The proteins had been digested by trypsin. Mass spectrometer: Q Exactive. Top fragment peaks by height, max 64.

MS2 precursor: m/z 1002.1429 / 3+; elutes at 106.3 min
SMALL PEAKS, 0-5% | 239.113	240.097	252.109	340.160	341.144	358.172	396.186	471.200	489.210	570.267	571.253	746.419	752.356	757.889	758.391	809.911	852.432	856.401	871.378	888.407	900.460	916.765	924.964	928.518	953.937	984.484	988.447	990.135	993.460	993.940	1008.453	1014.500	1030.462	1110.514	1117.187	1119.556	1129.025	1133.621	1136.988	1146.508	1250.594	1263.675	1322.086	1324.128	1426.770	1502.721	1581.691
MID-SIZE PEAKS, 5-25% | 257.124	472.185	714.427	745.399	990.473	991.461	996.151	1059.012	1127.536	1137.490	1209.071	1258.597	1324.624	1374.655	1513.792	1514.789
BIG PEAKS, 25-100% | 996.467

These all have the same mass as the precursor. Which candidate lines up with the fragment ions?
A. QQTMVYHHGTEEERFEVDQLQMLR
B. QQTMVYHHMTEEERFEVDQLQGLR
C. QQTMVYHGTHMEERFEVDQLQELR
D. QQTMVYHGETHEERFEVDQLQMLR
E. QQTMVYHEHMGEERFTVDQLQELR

Best fit: B
The b and y ions that match come to 11 for A, 16 for B, 10 for C, 10 for D and 10 for E.

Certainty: 0.99
Peaks accounted for:
precursor-NH3(3+): 996.467
precursor-H2O(3+): 996.151
y19(2+): 1209.071
y16(2+): 990.473
y17(2+): 1059.012
y18(2+): 1127.536
y6: 714.427
y22(2+): 1374.655
y12(2+): 745.399
y21(2+) iso1: 1324.624
y20(2+): 1258.597
b18-NH3(2+): 1137.490
b2: 257.124
b4-NH3: 472.185
b3-NH3: 341.144
b5-NH3: 571.253
y22(3+): 916.765
b2-H2O: 239.113
y21(2+): 1324.128
y15(2+): 924.964
b2-NH3: 240.097
b3-H2O: 340.160
b7-NH3: 871.378
y13(2+): 809.911
b18-H2O(2+): 1136.988
b3: 358.172
b8-NH3: 1008.453
b4-H2O: 471.200
b5-H2O: 570.267
y8: 928.518
b7: 888.407
b4: 489.210
b21-NH3(2+): 1322.086